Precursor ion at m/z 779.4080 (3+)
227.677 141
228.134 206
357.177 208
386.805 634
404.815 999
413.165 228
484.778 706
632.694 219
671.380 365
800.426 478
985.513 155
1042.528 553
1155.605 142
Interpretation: LNELPEADISVLGNAETNPALR
Conf.: 90%
Could also be: n/a
Modified residues: none; Error: +0.1 ppm; Matched intensity: 46%; Cleavages seen: 7 of 21; Species: Saccharomyces cerevisiae; Neutral mass: 2335.202 Da; Order not fixed by the main ion series: L1-N2, L4-V11, N14-A15, T17-R22
Identified fragments: 671.380 -> y6+, 800.426 -> y7+, 985.513 -> y9+, 1042.528 -> y10+, 1155.605 -> y11+, 228.134 -> b2+, 357.177 -> b3+, 413.165 -> internal-PEAD

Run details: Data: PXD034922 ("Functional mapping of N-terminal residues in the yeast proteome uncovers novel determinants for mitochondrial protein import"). The sample was prepared from Saccharomyces cerevisiae. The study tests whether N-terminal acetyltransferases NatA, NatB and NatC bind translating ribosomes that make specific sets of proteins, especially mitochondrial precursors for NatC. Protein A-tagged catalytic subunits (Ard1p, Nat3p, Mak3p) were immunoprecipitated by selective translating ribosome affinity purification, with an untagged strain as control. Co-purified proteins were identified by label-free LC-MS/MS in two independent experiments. Conditions of this sample: strain: BY4741; material: cells; genotype: MAK3-protein A tagged; treatment: bait Mak3p (NatC); extract: IgG affinity purification of translating ribosomes (sel-TRAP). The proteins had been digested by trypsin. Mass spectrometer: Q Exactive. Fragmentation method: HCD.